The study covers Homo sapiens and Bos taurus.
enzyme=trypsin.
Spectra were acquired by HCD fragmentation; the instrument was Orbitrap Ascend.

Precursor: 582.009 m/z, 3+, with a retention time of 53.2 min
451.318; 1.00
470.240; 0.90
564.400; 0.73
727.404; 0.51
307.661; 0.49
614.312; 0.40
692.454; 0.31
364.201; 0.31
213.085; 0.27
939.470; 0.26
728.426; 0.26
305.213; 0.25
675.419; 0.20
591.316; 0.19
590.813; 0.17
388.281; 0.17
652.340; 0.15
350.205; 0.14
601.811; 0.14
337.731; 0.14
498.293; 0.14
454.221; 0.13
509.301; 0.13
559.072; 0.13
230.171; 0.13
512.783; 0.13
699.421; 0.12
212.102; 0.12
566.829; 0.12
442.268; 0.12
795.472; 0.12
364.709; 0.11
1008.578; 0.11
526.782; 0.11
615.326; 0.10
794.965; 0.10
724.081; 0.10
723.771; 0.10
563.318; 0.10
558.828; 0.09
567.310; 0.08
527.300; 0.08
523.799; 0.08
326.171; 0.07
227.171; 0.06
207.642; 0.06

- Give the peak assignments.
  213.085 PD internal, 305.213 cleaved tag, 307.661 b3^2+, 364.201 b4^2+, 442.268 b1, 451.318 y1, 454.221 PDIQ internal, 470.240 b6^2+, 526.782 b7^2+, 564.400 y2, 567.310 PDIQI internal, 590.813 b8^2+, 591.316 b8^2+ M+1, 614.312 b3, 675.419 y3-17, 692.454 y3, 727.404 b4, 939.470 b6

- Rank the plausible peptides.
  (+304.21)-HGDLPDIQIK(+304.21)
Match confidence: very strong
Runners-up: none close

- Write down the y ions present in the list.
  y1, y2 and y3.

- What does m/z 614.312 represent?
  Peak m/z 614.312 -> b3: the first 3 residues (HGD), charge 1+.

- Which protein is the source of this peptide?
  DNA-dependent protein kinase catalytic subunit (PRKDC, P78527, Homo sapiens), residues 2777 to 2786.

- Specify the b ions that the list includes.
  b1, b3, b4, b6, b7 and b8.